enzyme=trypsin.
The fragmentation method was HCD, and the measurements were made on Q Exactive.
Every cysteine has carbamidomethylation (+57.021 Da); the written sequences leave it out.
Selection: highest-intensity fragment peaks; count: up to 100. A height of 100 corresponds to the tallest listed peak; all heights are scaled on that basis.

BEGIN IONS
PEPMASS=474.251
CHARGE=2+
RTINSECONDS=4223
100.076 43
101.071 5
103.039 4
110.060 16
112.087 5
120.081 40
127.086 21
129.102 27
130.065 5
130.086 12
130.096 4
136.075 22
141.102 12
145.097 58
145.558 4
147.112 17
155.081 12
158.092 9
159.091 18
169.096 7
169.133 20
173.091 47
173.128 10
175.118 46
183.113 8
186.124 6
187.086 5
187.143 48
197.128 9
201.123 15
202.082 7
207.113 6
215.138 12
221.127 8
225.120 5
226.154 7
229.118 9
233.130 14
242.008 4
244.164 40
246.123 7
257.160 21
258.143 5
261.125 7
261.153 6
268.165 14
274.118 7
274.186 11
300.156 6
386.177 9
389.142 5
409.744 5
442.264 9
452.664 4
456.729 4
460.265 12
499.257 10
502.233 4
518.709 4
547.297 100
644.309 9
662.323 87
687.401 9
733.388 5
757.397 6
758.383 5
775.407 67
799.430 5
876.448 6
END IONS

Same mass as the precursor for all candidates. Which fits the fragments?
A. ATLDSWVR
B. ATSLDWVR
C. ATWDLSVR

The answer is ATLDSWVR, option A. Matched fragment ions of the b and y series: 8 for A, 6 for B and 5 for C.

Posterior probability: 99%
Fragment assignments:
112.09,imm(R-NH3)
145.10,a2
155.08,b2-H2O
158.09,y1-NH3
159.09,imm(W)
173.09,b2
175.12,y1
187.14,TL-CO internal
197.13,TL-H2O internal
201.12,LD-CO internal
215.14,TL internal
229.12,LD internal
246.12,SW-CO internal
257.16,y2-NH3
268.17,b3-H2O
274.12,SW internal
274.19,y2
389.14,DSW internal
460.27,y3
547.30,y4
644.31,y5-H2O
662.32,y5
757.40,y6-H2O
758.38,y6-NH3
775.41,y6
876.45,y7